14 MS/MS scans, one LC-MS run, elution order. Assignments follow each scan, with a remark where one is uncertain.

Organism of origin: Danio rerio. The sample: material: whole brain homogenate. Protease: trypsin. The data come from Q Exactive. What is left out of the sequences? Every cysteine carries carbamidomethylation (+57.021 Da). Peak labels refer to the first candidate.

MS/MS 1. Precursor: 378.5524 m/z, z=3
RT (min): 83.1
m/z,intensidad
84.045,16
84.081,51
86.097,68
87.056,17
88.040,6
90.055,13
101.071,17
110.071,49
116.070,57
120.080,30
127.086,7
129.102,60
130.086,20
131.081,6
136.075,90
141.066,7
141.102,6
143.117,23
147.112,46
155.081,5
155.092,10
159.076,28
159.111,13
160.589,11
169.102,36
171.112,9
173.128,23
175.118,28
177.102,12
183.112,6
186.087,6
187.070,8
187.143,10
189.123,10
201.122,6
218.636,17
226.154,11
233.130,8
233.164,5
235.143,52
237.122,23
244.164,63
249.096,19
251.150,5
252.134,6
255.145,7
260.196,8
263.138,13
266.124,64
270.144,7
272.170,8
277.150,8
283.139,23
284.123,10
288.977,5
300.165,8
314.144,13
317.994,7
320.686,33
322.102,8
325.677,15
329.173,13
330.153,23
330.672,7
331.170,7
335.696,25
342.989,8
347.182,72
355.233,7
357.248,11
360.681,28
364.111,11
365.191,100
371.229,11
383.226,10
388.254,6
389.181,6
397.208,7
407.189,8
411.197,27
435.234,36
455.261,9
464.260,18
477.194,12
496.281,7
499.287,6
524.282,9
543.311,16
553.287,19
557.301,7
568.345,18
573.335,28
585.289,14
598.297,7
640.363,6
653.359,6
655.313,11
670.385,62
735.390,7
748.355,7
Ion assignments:
y1 147.112
y2 260.196
y3 388.254
y5 573.335
y6 670.385
y6++ 335.696
b2 266.124
b3 365.191
b4 464.260
y1-H2O 129.102
y1-NH3 130.086
y3-NH3 371.229
y4-NH3 499.287
y6-NH3 653.359
b2-NH3 249.096
b3-H2O 347.182
GQQ internal 314.144
PGQQ internal 411.197
PGQQL internal 524.282
imm Q-NH3 84.045
imm K-NH3 84.081
imm L/I 86.097
imm Q 101.071
imm H 110.071
Putative IDs:
* HQVVPGQQLK, very strong, 99%
Monoisotopic mass: 1132.6353 Da
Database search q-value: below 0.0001
Protein: NADH dehydrogenase [ubiquinone] 1 alpha subcomplex subunit 7 (ndufa7, Q6DGM9)
Protein's organism: Danio rerio
Order not fixed by the main ion series: H1-Q2, G6-Q7
Probable second peptide in the scan: NPADLPK, 2+, precursor 377.71. Ions: y2 244.164, b3 283.139, y3 357.248, y5 543.311, y6 640.363

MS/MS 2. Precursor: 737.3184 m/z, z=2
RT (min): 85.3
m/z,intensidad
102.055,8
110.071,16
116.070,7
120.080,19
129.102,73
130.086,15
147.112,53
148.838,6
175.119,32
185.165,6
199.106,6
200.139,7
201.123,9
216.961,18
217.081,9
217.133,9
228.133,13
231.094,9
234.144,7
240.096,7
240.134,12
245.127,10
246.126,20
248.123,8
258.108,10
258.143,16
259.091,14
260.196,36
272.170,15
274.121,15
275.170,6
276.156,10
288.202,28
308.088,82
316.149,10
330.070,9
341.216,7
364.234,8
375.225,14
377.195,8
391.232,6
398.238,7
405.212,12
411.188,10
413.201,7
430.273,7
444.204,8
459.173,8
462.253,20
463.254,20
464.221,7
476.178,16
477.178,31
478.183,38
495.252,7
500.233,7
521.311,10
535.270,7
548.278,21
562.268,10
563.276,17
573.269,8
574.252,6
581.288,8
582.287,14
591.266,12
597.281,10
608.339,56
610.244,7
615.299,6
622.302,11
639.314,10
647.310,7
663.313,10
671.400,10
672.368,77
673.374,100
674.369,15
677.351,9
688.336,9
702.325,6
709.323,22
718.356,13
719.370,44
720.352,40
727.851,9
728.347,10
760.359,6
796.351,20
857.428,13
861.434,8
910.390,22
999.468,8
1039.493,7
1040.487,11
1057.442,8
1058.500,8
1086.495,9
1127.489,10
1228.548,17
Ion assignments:
y1 175.119
y3 377.195
y4 464.221
y5 535.270
y6 622.302
y7 709.323
y8 796.351
y9 910.390
y10 1057.442
b2 201.123
b5-CH4SO 500.233
imm E 102.055
Putative IDs:
* LSSEM[+15.9949]NSSSASMAR, strong, 90%
Monoisotopic mass: 1472.6235 Da
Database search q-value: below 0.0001
Protein: Lamin-B1 isoform X1 (lmnb1, A0AC58GIK1)
Protein's organism: Danio rerio
Order not fixed by the main ion series: L1-S2, S3-E4, M12-A13

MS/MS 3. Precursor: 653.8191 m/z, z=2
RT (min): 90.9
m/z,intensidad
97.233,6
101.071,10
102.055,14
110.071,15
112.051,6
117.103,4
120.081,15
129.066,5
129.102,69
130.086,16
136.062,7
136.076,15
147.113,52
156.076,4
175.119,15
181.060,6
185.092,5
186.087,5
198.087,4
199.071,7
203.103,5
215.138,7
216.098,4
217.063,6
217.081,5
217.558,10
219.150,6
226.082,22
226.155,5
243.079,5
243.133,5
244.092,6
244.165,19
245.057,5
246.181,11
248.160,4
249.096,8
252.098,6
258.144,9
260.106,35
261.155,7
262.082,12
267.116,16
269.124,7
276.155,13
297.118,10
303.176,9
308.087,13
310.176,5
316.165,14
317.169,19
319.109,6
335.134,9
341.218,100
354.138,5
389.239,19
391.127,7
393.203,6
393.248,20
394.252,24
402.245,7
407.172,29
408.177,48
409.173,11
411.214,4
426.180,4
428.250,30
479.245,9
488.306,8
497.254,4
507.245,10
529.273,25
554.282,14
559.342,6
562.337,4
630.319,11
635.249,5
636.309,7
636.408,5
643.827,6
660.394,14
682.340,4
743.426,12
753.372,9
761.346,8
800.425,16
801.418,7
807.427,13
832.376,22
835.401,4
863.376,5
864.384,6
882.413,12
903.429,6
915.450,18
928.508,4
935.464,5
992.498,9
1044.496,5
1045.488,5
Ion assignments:
y1 147.113
y2 276.155
y3 389.239
y4 488.306
y5 559.342
y6 660.394
y7 807.427
y9 992.498
b2 244.092
y1-H2O 129.102
y1-NH3 130.086
y2-H2O 258.144
y7-CH4SO 743.426
y9-CH4SO 928.508
b2-H2O 226.082
b3-H2O 297.118
b4-H2O 354.138
a1 102.055
a2 216.098
imm Q 101.071
Putative IDs:
* ENAGQM[+15.9949]TAVIEK, very strong, 99%
Monoisotopic mass: 1305.6235 Da
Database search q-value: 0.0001
Protein: Cell cycle and apoptosis regulator protein 2 isoform X1 (ccar2, A0A8N7UVX0)
Protein's organism: Danio rerio
Order not fixed by the main ion series: E1-N2, G4-Q5

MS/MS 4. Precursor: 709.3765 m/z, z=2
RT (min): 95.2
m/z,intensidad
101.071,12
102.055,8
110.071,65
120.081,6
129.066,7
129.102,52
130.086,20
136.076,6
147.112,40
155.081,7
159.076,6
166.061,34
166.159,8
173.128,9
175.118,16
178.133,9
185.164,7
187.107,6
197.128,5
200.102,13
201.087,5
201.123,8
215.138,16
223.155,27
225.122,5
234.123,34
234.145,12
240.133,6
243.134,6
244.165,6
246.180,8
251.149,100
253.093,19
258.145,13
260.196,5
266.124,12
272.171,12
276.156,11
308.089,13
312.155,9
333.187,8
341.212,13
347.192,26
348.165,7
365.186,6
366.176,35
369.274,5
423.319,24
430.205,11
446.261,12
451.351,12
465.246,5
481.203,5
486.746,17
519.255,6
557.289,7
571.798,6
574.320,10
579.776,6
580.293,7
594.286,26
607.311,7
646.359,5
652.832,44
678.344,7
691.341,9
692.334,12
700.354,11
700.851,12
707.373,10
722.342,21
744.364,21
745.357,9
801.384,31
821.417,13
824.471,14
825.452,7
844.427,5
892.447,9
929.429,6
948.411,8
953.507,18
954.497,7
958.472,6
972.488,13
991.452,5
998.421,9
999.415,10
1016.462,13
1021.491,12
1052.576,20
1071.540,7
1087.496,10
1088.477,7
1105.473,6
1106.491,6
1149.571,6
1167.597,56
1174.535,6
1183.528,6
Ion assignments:
y1 147.112
y2 276.156
y3 347.192
y4 446.261
y5 574.320
y7 824.471
y8 953.507
y9 1052.576
y10 1167.597
y11++ 652.832
b2 251.149
b3 366.176
b4 465.246
b5 594.286
b6 707.373
b7 844.427
b8 972.488
b8++ 486.746
b9 1071.540
b10++ 571.798
y1-H2O 129.102
y1-NH3 130.086
y2-H2O 258.145
y5-NH3 557.289
y10-H2O 1149.571
b3-H2O 348.165
a2 223.155
prec-NH3++ 700.851
AE internal 201.087
EL-CO internal 215.138
EL-H2O internal 225.122
EL internal 243.134
HD internal 253.093
HQ internal 266.124
HDVE internal 481.203
imm Q 101.071
imm E 102.055
imm H 110.071
Putative IDs:
* LHDVELHQVAEK, very strong, 99%
Monoisotopic mass: 1416.7361 Da
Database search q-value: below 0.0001
Order not fixed by the main ion series: none

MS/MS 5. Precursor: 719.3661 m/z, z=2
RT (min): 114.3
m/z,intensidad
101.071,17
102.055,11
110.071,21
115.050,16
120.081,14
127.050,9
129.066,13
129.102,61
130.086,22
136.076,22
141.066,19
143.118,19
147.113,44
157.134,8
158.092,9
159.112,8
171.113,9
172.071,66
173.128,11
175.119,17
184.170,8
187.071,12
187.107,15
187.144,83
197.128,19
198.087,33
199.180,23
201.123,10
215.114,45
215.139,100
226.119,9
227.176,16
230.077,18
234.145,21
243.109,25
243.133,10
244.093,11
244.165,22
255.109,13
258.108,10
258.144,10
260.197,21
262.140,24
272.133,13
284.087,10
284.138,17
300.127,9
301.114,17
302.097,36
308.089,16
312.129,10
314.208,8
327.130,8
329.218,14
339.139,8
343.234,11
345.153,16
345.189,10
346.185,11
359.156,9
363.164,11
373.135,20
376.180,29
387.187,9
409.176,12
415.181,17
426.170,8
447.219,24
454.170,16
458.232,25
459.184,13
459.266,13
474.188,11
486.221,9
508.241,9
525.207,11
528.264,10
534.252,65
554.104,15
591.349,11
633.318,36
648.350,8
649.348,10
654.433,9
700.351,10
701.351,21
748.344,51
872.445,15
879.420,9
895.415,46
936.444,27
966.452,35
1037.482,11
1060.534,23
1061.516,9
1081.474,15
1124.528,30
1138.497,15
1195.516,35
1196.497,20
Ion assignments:
y1 147.113
y2 262.140
y3 409.176
y4 508.241
y8 879.420
y9 936.444
y10 1037.482
y11 1124.528
b2 215.139
b3 314.208
y1-H2O 129.102
y1-NH3 130.086
y9-CH4SO 872.445
b2-H2O 197.128
a2 187.144
imm Q 101.071
Putative IDs:
* TLVSTGGSVQVM[+15.9949]DK, very strong, 99%
Monoisotopic mass: 1436.7181 Da
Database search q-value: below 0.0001
Protein: Uncharacterized protein LOC100009654 (wu:fb58f07, A2RV44)
Protein's organism: Danio rerio
Order not fixed by the main ion series: T1-L2, G7-Q10

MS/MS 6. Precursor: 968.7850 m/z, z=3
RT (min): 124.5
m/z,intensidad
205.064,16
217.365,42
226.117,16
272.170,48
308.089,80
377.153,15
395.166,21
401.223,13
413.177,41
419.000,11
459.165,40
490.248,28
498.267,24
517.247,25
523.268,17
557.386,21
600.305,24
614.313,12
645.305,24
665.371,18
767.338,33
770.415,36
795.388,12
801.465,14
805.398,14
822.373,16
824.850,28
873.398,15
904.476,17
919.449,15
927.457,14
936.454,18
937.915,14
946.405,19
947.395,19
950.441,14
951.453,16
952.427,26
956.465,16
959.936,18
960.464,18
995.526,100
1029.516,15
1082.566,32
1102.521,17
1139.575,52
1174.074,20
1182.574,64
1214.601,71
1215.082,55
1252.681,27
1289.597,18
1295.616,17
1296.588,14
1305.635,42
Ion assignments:
y2 272.170
y5 600.305
y7 770.415
y9 995.526
y9++ 498.267
y10 1082.566
y11 1139.575
y12 1252.681
y18++ 956.465
y23++ 1214.601
b6-CH4SO 413.177
b6-H2O 459.165
b20-H2O++ 946.405
PQGPH internal 517.247
Putative IDs:
* GGGM[+15.9949]GTPQGPHPQGM[+15.9949]TELGSPQGLAQEPR, strong, 90%
Monoisotopic mass: 2903.3290 Da
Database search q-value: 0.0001
Protein: Insulin-like growth factor 2 mRNA-binding protein 1 (igf2bp1, Q08CK7)
Protein's organism: Danio rerio
Order not fixed by the main ion series: G1-T6, P7-H11, P12-E17, P21-Q22, G23-L24, A25-E27, P28-R29

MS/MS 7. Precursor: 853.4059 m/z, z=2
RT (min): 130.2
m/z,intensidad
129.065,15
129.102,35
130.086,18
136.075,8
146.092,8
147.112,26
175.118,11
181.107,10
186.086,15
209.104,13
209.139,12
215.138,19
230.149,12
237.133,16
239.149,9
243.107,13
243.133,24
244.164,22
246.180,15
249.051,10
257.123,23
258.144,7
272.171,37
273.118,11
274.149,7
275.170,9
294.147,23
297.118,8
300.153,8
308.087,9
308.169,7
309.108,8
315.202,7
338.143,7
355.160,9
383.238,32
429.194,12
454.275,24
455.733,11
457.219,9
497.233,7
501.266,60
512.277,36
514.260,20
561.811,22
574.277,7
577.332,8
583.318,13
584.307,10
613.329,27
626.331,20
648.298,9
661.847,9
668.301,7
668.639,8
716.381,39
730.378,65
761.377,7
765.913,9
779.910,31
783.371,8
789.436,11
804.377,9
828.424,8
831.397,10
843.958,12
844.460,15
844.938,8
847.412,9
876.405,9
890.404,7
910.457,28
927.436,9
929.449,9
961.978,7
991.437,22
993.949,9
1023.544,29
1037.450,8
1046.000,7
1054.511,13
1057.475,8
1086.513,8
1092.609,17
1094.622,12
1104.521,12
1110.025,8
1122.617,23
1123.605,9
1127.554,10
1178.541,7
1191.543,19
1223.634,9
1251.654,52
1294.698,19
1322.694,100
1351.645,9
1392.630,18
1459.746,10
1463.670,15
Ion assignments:
y1 147.112
y2 275.170
y4 501.266
y5 648.298
y6 761.377
y7 876.405
y8 991.437
y9 1104.521
y10 1191.543
y13 1463.670
b2 243.133
y1-H2O 129.102
y1-NH3 130.086
y2-NH3 258.144
y8-CH4SO 927.436
y9-H2O 1086.513
y10-CH4SO 1127.554
b5-H2O 497.233
a2 215.138
Putative IDs:
* LESGQSIDDLM[+15.9949]PEQK, strong, 90%
Monoisotopic mass: 1704.7876 Da
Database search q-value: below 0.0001
Protein: creatine kinase (ckbb, Q8AY63)
Protein's organism: Danio rerio
Order not fixed by the main ion series: L1-E2, S3-Q5, P12-E13
Probable second peptide in the scan: VREEVPAELVEAHVK, 2+, precursor 852.97. Ions: y2 246.180, y3 383.238, y4 454.275, b4 514.260, y5 583.318, b5 613.329, b8 910.457, b9 1023.544, b10 1122.617, b11 1251.654, b12 1322.694, b13 1459.746

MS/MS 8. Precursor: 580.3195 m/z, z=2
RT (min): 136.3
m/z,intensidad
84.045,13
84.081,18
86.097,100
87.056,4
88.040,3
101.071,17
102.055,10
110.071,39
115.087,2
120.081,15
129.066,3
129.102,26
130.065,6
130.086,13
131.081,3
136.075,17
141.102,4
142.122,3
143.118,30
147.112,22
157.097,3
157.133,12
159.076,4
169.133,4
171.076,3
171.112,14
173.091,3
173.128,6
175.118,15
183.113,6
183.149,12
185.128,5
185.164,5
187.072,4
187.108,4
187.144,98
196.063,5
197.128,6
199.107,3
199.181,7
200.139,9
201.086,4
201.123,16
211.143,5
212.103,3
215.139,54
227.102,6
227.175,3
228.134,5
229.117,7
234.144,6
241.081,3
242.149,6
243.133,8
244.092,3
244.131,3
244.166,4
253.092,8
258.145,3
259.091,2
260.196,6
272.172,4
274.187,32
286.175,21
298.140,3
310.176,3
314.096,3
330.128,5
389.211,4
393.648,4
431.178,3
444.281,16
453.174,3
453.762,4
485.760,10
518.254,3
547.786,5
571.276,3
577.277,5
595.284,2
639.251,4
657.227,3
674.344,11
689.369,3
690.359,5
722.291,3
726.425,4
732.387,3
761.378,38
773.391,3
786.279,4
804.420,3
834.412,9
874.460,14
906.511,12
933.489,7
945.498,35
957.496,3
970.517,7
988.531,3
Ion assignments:
y1 175.118
y2 272.172
y7 874.460
y8 945.498
b2 215.139
b3 286.175
b2-H2O 197.128
a2 187.144
imm L/I 86.097
imm D 88.040
Putative IDs:
* TLATDVMRPR, very weak, 30%

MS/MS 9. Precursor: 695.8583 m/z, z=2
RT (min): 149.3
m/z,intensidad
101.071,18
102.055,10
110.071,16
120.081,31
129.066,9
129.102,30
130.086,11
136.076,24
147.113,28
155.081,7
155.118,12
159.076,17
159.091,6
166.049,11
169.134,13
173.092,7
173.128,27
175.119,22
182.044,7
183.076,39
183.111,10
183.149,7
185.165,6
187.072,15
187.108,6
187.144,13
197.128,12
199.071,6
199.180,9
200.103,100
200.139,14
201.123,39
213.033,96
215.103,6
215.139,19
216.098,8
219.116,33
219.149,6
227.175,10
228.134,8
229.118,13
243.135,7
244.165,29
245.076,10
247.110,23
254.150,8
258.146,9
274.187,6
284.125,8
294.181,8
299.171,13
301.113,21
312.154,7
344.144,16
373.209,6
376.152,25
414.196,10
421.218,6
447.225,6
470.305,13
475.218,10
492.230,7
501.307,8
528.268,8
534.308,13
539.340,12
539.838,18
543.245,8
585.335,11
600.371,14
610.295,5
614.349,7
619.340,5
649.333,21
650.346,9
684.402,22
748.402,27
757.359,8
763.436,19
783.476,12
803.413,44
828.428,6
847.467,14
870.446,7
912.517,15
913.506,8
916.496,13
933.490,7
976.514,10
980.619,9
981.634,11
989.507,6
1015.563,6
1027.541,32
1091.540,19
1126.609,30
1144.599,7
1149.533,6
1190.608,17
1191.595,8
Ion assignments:
y1 147.113
y4 492.230
y7 803.413
y8 916.496
y9 1015.563
y10 1144.599
b2 247.110
b3 376.152
b4 475.218
y1-H2O 129.102
y1-NH3 130.086
y2-H2O 258.146
b2-CH4SO 183.111
b3-CH4SO 312.154
a2 219.116
a4 447.225
imm E 102.055
Putative IDs:
* M[+15.9949]VEVIPTLTDEK, very strong, 99%
Monoisotopic mass: 1389.7061 Da
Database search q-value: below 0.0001
Protein: Target of Myb protein 1 isoform 1 (tom1, A0A0R4IY33)
Protein's organism: Danio rerio
Order not fixed by the main ion series: M1-V2, P6-L8, T9-E11

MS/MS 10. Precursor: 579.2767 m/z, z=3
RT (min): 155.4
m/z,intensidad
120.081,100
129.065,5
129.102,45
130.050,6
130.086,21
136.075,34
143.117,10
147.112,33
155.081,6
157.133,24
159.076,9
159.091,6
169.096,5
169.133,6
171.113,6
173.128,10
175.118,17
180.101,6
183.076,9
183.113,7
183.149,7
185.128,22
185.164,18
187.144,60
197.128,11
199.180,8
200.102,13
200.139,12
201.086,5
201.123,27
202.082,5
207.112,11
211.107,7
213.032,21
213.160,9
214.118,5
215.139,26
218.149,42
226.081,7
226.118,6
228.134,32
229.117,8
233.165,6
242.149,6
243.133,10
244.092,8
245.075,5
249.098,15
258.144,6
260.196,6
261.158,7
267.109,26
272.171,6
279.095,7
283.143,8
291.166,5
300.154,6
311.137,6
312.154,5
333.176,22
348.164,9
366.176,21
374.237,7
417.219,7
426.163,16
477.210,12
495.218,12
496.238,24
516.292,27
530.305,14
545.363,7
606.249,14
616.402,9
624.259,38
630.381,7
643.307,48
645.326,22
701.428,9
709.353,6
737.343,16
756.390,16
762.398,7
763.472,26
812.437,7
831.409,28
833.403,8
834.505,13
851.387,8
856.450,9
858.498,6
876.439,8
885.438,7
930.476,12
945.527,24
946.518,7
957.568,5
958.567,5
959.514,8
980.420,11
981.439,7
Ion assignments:
y1 147.112
y2 218.149
y3 333.176
y4 496.238
y5 643.307
y6 756.390
y7 885.438
b2 267.109
b3 366.176
b4 495.218
b5 624.259
b6 737.343
b7 851.387
b8 980.420
y1-H2O 129.102
y1-NH3 130.086
y2-H2O 200.139
y2-NH3 201.123
b2-H2O 249.098
b3-H2O 348.164
b4-H2O 477.210
b5-H2O 606.249
a6 709.353
FYD internal 426.163
imm F 120.081
imm Y 136.075
Putative IDs:
* EHVEEINELFYDAK, very strong, 99%
Monoisotopic mass: 1734.8101 Da
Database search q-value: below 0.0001
Protein: RuvB-like 1 (ruvbl1, Q8AWW7)
Protein's organism: Danio rerio
Order not fixed by the main ion series: E1-H2

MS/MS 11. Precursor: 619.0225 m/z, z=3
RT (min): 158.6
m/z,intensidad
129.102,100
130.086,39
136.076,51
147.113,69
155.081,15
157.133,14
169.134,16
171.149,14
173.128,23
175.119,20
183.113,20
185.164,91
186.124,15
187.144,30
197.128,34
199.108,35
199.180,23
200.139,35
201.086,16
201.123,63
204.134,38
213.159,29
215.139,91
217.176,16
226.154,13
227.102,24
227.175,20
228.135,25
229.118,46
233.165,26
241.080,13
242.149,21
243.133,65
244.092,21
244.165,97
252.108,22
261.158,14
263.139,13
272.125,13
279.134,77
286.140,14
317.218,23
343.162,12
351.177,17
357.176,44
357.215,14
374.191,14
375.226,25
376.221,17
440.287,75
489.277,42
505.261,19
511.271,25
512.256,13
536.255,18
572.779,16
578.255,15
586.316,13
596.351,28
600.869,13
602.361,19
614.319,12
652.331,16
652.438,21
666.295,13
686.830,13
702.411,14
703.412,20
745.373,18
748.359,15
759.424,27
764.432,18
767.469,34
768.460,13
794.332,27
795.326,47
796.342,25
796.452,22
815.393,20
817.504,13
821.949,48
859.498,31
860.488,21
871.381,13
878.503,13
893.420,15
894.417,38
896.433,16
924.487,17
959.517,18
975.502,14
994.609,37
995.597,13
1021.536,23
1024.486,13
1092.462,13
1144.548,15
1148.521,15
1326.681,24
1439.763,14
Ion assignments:
y1 147.113
y2 204.134
y3 317.218
y14++ 764.432
y15++ 821.949
y16++ 878.503
b2 213.159
y1-H2O 129.102
y1-NH3 130.086
y2-H2O 186.124
a2 185.164
Putative IDs:
* VIDTSLSREPLVVELGK, strong, 90%
Monoisotopic mass: 1854.0462 Da
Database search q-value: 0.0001
Protein: peptidylprolyl isomerase (fkbp11, Q7ZZA3)
Protein's organism: Danio rerio
Order not fixed by the main ion series: T4-E14

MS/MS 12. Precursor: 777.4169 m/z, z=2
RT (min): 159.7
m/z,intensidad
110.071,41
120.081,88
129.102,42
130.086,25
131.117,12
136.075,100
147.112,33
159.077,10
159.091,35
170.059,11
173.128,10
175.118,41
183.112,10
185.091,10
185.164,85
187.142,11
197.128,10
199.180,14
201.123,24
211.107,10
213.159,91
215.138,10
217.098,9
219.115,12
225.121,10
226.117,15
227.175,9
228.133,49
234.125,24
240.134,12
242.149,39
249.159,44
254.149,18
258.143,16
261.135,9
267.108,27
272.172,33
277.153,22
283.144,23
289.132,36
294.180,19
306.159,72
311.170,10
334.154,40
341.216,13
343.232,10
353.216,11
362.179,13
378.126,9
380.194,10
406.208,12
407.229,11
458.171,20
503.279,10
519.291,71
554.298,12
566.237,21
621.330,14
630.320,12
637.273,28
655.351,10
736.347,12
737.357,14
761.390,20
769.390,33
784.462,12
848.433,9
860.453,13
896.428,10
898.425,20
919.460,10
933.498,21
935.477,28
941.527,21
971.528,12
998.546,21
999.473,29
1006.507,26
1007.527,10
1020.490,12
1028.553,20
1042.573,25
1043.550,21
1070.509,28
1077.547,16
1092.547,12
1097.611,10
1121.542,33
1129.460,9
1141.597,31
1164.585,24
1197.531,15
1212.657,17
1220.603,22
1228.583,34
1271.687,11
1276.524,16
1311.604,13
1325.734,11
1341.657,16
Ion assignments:
y1 147.112
y4 503.279
y8 933.498
b2 267.108
b3 380.194
b5 621.330
y1-H2O 129.102
y1-NH3 130.086
y2-H2O 258.143
y9-H2O 1043.550
b3-H2O 362.179
b7-NH3 848.433
imm H 110.071
imm F 120.081
Putative IDs:
* HELLQPFSVLNEK, strong, 90%
Monoisotopic mass: 1552.8249 Da
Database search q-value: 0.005
Protein: Novel protein similar to human proliferation-associated 2G4 protein (PA2G4) (pa2g4a, Q8AW82)
Protein's organism: Danio rerio
Order not fixed by the main ion series: H1-E2, L4-Q5, P6-V9, L10-E12

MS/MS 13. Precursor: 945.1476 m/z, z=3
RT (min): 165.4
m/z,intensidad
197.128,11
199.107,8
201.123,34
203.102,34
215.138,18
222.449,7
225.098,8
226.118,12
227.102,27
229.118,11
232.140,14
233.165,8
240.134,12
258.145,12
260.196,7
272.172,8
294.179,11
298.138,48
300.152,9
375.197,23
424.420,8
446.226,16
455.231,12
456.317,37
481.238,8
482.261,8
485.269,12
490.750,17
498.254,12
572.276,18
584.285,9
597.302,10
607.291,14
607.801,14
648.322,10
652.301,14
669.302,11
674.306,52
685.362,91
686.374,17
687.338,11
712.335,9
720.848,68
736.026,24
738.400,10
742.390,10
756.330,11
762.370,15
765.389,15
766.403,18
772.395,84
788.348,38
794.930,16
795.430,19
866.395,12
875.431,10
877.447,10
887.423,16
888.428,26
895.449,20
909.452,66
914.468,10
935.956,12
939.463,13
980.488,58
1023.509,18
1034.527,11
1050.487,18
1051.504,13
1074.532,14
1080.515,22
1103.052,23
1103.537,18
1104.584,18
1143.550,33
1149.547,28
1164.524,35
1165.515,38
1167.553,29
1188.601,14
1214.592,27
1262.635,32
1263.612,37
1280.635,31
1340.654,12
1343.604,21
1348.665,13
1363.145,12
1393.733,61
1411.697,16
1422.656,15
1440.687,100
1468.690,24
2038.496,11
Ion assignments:
y2 232.140
y6 685.362
y7 772.395
y8 909.452
y8++ 455.231
y9 980.488
y9++ 490.750
y10 1143.550
y10++ 572.276
y11 1214.592
y11++ 607.801
y13 1440.687
y13++ 720.848
y16++ 877.447
y20++ 1103.052
b2 201.123
b7 766.403
b8 895.449
b9 1023.509
b10 1080.515
b11 1167.553
b11++ 584.285
b12 1280.635
b13 1393.733
y8-H2O++ 446.226
y13-H2O 1422.656
y13-NH3++ 712.335
b5-H2O 498.254
b11-H2O 1149.547
b12-H2O 1262.635
b12-NH3 1263.612
prec-NH3+++ 939.463
PE-CO internal 199.107
HS internal 225.098
PQ internal 226.118
PE internal 227.102
ID internal 229.118
GSL-H2O internal 240.134
GSL internal 258.145
PEA internal 298.138
PEAYAH internal 669.302
Putative IDs:
* SLIDSLHEQGSLLPEAYAHSPQVEGR, strong, 90%
Monoisotopic mass: 2832.4042 Da
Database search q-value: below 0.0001
Protein: Spectrin beta chain (sptbn2, A0AB32TRJ9)
Protein's organism: Danio rerio
Order not fixed by the main ion series: S1-L2, I3-L6, P14-E15, P21-E24, G25-R26

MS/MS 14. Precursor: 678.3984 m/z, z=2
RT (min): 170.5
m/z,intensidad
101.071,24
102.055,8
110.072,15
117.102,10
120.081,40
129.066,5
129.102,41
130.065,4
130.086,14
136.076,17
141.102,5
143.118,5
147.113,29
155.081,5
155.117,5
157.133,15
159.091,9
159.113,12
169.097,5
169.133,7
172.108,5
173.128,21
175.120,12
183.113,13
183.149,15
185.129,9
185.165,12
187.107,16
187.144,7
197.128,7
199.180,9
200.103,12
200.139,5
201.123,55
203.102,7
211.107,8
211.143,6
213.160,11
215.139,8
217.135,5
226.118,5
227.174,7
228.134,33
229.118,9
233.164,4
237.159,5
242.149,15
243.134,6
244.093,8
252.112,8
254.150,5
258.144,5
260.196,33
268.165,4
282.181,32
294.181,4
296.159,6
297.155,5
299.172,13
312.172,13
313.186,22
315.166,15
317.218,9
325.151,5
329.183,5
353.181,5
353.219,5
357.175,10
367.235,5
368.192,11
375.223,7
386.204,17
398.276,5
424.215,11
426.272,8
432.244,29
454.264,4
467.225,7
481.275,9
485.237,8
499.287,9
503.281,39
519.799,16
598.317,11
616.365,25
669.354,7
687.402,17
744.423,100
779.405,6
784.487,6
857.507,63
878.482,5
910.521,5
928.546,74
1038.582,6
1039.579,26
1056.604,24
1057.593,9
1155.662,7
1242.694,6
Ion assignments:
y1 147.113
y2 260.196
y3 375.223
y4 432.244
y5 503.281
y6 616.365
y7 687.402
y8 744.423
y9 857.507
y10 928.546
y11 1056.604
y12 1155.662
y13 1242.694
b2 201.123
b5 499.287
y1-H2O 129.102
y1-NH3 130.086
y11-H2O 1038.582
y11-NH3 1039.579
y11-H2O++ 519.799
b2-H2O 183.113
b3-H2O 282.181
b5-H2O 481.275
a2 173.128
GA internal 129.066
AL-CO internal 157.133
SV-CO internal 159.113
SV-H2O internal 169.097
QA-CO internal 172.108
AL internal 185.129
SV internal 187.107
QA internal 200.103
VQ-CO internal 200.139
VQ internal 228.134
DL internal 229.118
ALG internal 242.149
AGD internal 244.093
SVQ-H2O internal 297.155
VQA internal 299.172
QAL internal 313.186
SVQ internal 315.166
LAGD internal 357.175
SVQA internal 386.204
imm Q 101.071
Putative IDs:
* LSVQALGALAGDLK, very strong, 99%
Monoisotopic mass: 1354.7820 Da
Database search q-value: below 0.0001
Protein: creatine kinase (ckba, A0A8M6Z2B4)
Protein's organism: Danio rerio
Order not fixed by the main ion series: none